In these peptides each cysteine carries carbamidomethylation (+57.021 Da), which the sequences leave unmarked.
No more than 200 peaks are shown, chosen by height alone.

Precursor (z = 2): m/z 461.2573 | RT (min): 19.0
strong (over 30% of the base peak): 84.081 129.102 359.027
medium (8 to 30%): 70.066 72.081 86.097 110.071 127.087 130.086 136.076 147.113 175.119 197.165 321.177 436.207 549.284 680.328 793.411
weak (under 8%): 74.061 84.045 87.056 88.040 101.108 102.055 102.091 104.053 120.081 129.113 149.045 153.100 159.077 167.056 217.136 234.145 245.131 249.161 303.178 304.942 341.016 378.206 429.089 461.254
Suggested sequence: KIMLDSSK
Estimated probability: 99%
Mods: none
Molecular formula: C39H72N10O13S
Precursor error: -0.1 ppm
Share of listed intensity explained: 60%
Bonds covered: 7 of 7
Measured neutral mass: 920.500 Da
Stretches of unproven order: none
Explained peaks: imm. K-17 at 84.081 | y1-18 at 129.102 | y6 at 680.328 | imm. L/I at 86.097 | y3 at 321.177 | y1 at 147.113 | y5 at 549.284 | y4 at 436.207 | y1-17 at 130.086 | y7 at 793.411 | y2 at 234.145 | a1 at 101.108 | imm. M at 104.053 | p^2 at 461.254 | imm. D at 88.040

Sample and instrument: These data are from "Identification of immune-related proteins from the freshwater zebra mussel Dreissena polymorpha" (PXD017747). In terms of species, the sample is from Dreissena polymorpha. enzyme=trypsin. The instrument in this experiment was Q Exactive HF.